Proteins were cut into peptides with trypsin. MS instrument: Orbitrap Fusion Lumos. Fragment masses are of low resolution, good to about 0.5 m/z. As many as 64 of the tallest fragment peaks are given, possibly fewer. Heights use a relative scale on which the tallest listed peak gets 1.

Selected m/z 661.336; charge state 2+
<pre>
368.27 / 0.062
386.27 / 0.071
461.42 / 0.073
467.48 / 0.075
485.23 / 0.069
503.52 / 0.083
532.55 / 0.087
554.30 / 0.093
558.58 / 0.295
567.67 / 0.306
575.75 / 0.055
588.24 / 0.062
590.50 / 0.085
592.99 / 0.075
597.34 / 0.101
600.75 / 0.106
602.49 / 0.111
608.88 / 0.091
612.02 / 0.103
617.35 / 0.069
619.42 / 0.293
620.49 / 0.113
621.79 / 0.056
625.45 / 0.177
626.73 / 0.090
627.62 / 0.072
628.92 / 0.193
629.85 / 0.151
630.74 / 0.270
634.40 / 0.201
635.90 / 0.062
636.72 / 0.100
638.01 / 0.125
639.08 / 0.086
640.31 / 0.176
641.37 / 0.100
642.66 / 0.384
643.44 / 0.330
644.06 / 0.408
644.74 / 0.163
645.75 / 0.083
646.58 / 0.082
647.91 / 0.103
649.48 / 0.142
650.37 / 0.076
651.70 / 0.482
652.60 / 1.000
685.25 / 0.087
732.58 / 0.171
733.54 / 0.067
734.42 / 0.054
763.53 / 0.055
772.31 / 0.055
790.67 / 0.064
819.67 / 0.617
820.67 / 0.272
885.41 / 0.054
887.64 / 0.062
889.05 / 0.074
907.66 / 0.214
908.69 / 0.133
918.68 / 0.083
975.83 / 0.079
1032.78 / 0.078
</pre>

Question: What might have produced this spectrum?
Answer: TSTGGVSLSADQAK - firm

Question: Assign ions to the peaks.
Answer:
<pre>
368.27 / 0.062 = n/a
386.27 / 0.071 = b5-H2O+
461.42 / 0.073 = y4+
467.48 / 0.075 = n/a
485.23 / 0.069 = n/a
503.52 / 0.083 = b6+
532.55 / 0.087 = y5+
554.30 / 0.093 = n/a
558.58 / 0.295 = n/a
567.67 / 0.306 = y12++
575.75 / 0.055 = n/a
588.24 / 0.062 = n/a
590.50 / 0.085 = b7+
592.99 / 0.075 = n/a
597.34 / 0.101 = n/a
600.75 / 0.106 = n/a
602.49 / 0.111 = n/a
608.88 / 0.091 = n/a
612.02 / 0.103 = n/a
617.35 / 0.069 = n/a
619.42 / 0.293 = y6+
620.49 / 0.113 = y6+ isotope
621.79 / 0.056 = n/a
625.45 / 0.177 = n/a
626.73 / 0.090 = n/a
627.62 / 0.072 = n/a
628.92 / 0.193 = n/a
629.85 / 0.151 = n/a
630.74 / 0.270 = n/a
634.40 / 0.201 = n/a
635.90 / 0.062 = n/a
636.72 / 0.100 = n/a
638.01 / 0.125 = n/a
639.08 / 0.086 = n/a
640.31 / 0.176 = n/a
641.37 / 0.100 = n/a
642.66 / 0.384 = n/a
643.44 / 0.330 = n/a
644.06 / 0.408 = n/a
644.74 / 0.163 = n/a
645.75 / 0.083 = n/a
646.58 / 0.082 = n/a
647.91 / 0.103 = n/a
649.48 / 0.142 = n/a
650.37 / 0.076 = n/a
651.70 / 0.482 = n/a
652.60 / 1.000 = parent-H2O++
685.25 / 0.087 = n/a
732.58 / 0.171 = y7+
733.54 / 0.067 = y7+ isotope
734.42 / 0.054 = n/a
763.53 / 0.055 = n/a
772.31 / 0.055 = n/a
790.67 / 0.064 = b9+
819.67 / 0.617 = y8+
820.67 / 0.272 = y8+ isotope
885.41 / 0.054 = n/a
887.64 / 0.062 = n/a
889.05 / 0.074 = n/a
907.66 / 0.214 = n/a
908.69 / 0.133 = n/a
918.68 / 0.083 = y9+
975.83 / 0.079 = y10+
1032.78 / 0.078 = y11+
</pre>

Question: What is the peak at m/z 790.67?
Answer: mz=790.67; ion=b9+; description=the first 9 residues (TSTGGVSLS), charge 1+